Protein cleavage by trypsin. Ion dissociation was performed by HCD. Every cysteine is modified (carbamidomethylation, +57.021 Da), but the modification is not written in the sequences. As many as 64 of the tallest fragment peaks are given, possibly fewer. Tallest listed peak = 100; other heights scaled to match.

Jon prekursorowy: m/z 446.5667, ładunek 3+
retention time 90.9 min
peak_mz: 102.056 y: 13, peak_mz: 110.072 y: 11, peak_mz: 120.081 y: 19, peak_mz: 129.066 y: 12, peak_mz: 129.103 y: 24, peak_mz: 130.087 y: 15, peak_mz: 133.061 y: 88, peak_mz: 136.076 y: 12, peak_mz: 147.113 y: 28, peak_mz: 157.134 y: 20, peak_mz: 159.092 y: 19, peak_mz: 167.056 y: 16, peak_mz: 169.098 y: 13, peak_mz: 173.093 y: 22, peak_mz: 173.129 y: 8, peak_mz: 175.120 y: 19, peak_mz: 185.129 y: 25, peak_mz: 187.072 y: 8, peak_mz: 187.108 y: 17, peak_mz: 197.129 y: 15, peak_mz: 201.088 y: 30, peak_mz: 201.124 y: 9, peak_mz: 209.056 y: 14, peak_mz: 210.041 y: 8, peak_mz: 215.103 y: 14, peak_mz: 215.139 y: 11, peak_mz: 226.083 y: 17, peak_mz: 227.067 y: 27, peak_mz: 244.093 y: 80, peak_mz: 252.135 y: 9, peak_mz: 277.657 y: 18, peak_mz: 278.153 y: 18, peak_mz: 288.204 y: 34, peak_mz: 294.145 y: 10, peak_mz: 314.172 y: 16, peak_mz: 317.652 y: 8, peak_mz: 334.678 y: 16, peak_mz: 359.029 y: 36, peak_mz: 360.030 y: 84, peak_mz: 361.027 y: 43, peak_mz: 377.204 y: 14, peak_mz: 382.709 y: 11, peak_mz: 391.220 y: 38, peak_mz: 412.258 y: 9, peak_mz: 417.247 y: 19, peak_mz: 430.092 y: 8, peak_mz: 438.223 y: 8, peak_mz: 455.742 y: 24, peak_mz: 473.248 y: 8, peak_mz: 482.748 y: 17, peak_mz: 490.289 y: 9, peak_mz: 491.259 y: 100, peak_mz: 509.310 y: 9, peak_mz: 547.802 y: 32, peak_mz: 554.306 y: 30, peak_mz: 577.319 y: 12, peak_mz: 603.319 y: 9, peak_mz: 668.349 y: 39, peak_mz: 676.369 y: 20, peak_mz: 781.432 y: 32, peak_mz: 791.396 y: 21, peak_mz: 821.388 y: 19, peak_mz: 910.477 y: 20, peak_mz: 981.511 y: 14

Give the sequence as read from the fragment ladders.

The 3+ precursor ion, m/z 446.5667, has neutral mass 1336.678 Da.

y series, reading in from the C-terminus, initial value water plus a proton (19.018):
y1 175.120: +156.102 = R
y2 288.204: +113.084 = L/I
y3 417.247: +129.043 = E
y4 554.306: +137.059 = H
y5 668.349: +114.043 = N
y6 781.432: +113.083 = L/I
y7 910.477: +129.045 = E
y8 981.511: +71.034 = A
Delta mass, final y ion to intact peptide (MH+): 356.17 = a gap, not read here

That gives (356.17 Da)AELNHELR; these steps do not settle the rest. Read L as L or I.

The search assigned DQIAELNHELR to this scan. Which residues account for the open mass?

DQI accounts for the 356.17 gap (calc. 356.170).
Calculated mass 1336.674 Da; observed 1336.678 Da.

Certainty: 99%
What each peak is: 102.056 -> imm(E) | 110.072 -> imm(H) | 157.134 -> internal IA-CO | 173.093 -> internal AE-CO | 175.120 -> y1 | 185.129 -> internal IA | 201.088 -> internal AE | 226.083 -> b2-H2O | 227.067 -> b2-NH3 | 244.093 -> b2 | 277.657 -> y4^2+ | 288.204 -> y2 | 314.172 -> internal IAE | 334.678 -> y5^2+ | 382.709 -> y6-NH3^2+ | 391.220 -> y6^2+ | 417.247 -> y3 | 455.742 -> y7^2+ | 482.748 -> y8-NH3^2+ | 491.259 -> y8^2+ | 547.802 -> y9^2+ | 554.306 -> y4 | 603.319 -> y10-NH3^2+ | 668.349 -> y5 | 781.432 -> y6 | 910.477 -> y7 | 981.511 -> y8